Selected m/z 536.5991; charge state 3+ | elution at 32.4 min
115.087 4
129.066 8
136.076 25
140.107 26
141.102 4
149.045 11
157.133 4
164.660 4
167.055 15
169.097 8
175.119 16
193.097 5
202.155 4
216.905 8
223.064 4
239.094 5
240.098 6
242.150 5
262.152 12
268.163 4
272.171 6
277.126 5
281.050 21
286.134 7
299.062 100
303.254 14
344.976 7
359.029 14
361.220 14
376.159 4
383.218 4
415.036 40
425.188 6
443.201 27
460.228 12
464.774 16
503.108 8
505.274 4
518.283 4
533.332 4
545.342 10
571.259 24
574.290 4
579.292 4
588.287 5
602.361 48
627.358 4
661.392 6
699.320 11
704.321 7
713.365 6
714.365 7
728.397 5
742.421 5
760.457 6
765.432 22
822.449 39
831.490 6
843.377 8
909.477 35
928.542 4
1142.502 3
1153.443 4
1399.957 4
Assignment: GRGGDQQSGYGK[+56.0262]VSR (0.90)
Modifications: propionylation on K12; Molecular formula: C65H106N24O24; Error: -3.5 ppm; Explained intensity: 41%; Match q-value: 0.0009; Organism: Homo sapiens; Precursor neutral mass: 1606.775 Da; Order taken from the database: G1-D5
Ions assigned: 175.119 = y_1 | 262.152 = y_2 | 361.220 = y_3 | 545.342 = y_4 | 602.361 = y_5 | 765.432 = y_6 | 383.218 = y_6++ | 822.449 = y_7 | 909.477 = y_8 | 443.201 = b_5 | 571.259 = b_6 | 286.134 = b_6++ | 699.320 = b_7 | 843.377 = b_9 | 425.188 = b_5-H2O | 277.126 = b_6-H2O++ | 242.150 = GK[+56.0262] internal | 136.076 = immonium Y

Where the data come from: The biological material was derived from Homo sapiens. The study asks how pediatric glioma histone H3.3 mutations (K27M, G34R, G34V) affect histone modifications alongside aberrant DNA repair. U2OS cells expressing SNAP-tagged wild-type or mutant H3.3 were extracted, and histone bands were profiled for post-translational modifications by label-free LC-MS/MS, with solvent blanks included. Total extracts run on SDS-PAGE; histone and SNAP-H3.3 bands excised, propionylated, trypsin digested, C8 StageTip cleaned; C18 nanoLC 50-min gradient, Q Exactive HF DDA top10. Sample details: strain: U2OS; material: cells (histone gel bands from total extract). The proteins underwent trypsin digestion. Measured on Q Exactive HF (HCD).